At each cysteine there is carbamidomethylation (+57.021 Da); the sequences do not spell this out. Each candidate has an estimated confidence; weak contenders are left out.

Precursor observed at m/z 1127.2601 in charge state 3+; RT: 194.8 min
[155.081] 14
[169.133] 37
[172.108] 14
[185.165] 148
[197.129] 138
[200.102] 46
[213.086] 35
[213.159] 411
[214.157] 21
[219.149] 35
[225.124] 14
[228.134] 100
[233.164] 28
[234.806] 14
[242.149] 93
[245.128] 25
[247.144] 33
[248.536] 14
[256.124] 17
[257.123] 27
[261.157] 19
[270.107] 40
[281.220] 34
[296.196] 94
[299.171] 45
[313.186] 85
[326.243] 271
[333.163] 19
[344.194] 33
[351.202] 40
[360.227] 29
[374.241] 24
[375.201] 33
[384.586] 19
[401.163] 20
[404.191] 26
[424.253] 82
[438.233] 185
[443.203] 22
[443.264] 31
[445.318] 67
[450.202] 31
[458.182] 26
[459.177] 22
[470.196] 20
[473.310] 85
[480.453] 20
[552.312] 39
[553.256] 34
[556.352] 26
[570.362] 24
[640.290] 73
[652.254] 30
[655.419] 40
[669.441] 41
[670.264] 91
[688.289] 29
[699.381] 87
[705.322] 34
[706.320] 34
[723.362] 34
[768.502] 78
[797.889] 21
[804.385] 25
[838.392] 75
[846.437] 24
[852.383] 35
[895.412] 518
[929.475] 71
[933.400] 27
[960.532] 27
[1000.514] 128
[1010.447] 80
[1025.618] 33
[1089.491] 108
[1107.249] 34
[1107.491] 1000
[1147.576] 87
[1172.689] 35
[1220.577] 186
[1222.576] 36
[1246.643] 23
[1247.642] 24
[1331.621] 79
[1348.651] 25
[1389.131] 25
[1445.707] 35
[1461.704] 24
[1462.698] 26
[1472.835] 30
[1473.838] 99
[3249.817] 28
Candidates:
#1 VLIFPVVQQFTEAFVQALQIPDGPTSDSGFK selected as M+1	fairly confident
Elemental formula: C158H240N36O46; Theoretical neutral mass: 3377.7547 Da; Share of listed intensity explained: 77%; Precursor neutral mass: 3378.758 Da (M+1 peak)
Interpreted peaks: 351.202 y3, 438.233 y4, 553.256 y5, 640.290 y6, 838.392 y8, 895.412 y9, 1010.447 y10, 1107.491 y11, 1220.577 y12, 1348.651 y13, 1461.704 y14, 213.159 b2, 326.243 b3, 473.310 b4, 570.362 b5, 669.441 b6, 768.502 b7, 1089.491 y11-H2O, 1331.621 y13-NH3, 185.165 a2, 445.318 a4, 155.081 int. GP, 169.133 int. PV-CO, 172.108 int. QA-CO, 197.129 int. PV, 200.102 int. QA, 213.086 int. PD, 219.149 int. FV-CO, 228.134 int. VQ, 233.164 int. IF-CO, 242.149 int. LQ, 245.128 int. FP, 247.144 int. FV, 257.123 int. QQ, 261.157 int. IF, 270.107 int. PDG, 296.196 int. PVV, 299.171 int. VQA, 313.186 int. QAL, 344.194 int. FPV, 374.241 int. LIF, 375.201 int. FVQ, 401.163 int. PTSD, 404.191 int. QQF, 424.253 int. PVVQ, 443.264 int. FPVV, 552.312 int. PVVQQ, 699.381 int. PVVQQF, 1462.698 y14 isotope

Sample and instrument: The sample analysed here came from Homo sapiens. Enzymatic digestion was performed using trypsin. Fragmentation by HCD.